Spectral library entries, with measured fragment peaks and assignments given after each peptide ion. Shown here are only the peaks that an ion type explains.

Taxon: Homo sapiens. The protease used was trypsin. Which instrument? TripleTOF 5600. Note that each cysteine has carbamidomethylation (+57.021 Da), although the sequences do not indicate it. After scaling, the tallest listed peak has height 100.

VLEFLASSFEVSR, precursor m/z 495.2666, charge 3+
- 120.083 62 imm F
- 185.165 62 a2
- 213.162 55 b2
- 262.153 27 y2
- 489.272 62 b4
- 490.268 78 y4
- 637.337 100 y5
- 724.359 58 y6
- 793.383 23 y7-H2O
- 811.390 38 y7
- 882.444 49 y8
- 1124.587 15 y10-H2O
Assignment confidence: probable

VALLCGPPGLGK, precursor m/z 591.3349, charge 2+
- 84.081 10 imm K-NH3
- 86.098 34 imm L/I
- 171.113 33 b2
- 204.132 16 y2
- 246.129 9 int LC-CO
- 274.120 12 int LC
- 284.196 61 b3
- 309.158 9 int GPPG
- 397.279 10 b4
- 471.292 16 y5
- 568.350 57 y6
- 625.357 72 y7
- 785.405 100 y8
- 808.445 10 b8
- 898.488 45 y9
- 1082.620 12 y11
Assignment confidence: probable

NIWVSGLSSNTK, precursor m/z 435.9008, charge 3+
- 86.097 27 imm L/I
- 129.103 23 y1-H2O
- 159.092 7 imm W
- 200.136 20 a2
- 228.139 9 b2
- 248.160 12 y2
- 390.167 7 int SSNT
- 414.214 14 b3
- 449.244 11 y4
- 518.252 8 y5-H2O
- 536.272 100 y5
- 587.321 8 y11-H2O++
- 629.343 7 a6
- 639.313 7 b6-H2O
- 640.322 11 b6-NH3
- 649.359 10 y6
- 657.324 9 b6
- 706.373 16 y7
- 775.381 6 y8-H2O
- 793.411 16 y8
Assignment confidence: confident

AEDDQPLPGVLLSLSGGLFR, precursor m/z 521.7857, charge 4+
- 254.152 42 int PGV
- 268.168 12 int LPG
- 488.167 16 int EDDQ
- 492.292 23 y4
- 541.189 13 b5-H2O
- 542.186 15 b5-NH3
- 549.318 100 y5
- 559.211 58 b5
- 636.351 58 y6
- 656.265 42 b6
- 658.398 38 y13++
- 749.428 20 y7
- 818.452 31 y8-H2O
- 836.467 92 y8
- 949.562 52 y9
- 1022.464 13 b10
- 1062.646 29 y10
- 1218.733 31 y12
Assignment confidence: confident